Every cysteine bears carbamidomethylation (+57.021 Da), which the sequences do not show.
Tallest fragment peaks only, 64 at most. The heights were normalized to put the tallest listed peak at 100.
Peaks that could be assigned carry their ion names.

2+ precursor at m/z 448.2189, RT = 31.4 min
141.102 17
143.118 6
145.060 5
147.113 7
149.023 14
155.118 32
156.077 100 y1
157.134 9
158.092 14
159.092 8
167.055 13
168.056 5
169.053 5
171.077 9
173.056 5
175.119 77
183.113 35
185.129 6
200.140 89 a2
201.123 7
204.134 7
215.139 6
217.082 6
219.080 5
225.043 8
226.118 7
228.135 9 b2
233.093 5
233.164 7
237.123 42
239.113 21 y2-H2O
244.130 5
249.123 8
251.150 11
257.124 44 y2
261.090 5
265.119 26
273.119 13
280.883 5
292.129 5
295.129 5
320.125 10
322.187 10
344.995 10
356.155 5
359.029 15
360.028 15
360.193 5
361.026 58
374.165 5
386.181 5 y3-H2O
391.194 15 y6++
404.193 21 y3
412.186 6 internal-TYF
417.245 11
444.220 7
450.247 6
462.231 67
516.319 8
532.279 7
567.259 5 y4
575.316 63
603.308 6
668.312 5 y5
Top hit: NITYFTH
Reliability: 0.95
Elemental formula: C42H58N10O12
Error: -0.4 ppm
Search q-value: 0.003
Organism: Madurella mycetomatis
Neutral mass: 894.423 Da
Order not shown by the fragments: none

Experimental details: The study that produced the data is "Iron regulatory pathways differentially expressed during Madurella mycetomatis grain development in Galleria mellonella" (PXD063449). The sample material stems from Madurella mycetomatis. Conditions of this sample: strain: MM55; material: mycelia; treatment: iron limitation; time: 7 days; medium: iron-deplete yeast nitrogen base with glucose and glutamine, pH 6.5; extract: SDS lysate, FASP tryptic digest. Proteins were cut into peptides with trypsin. The instrument in this experiment was Q Exactive; ions were fragmented by HCD.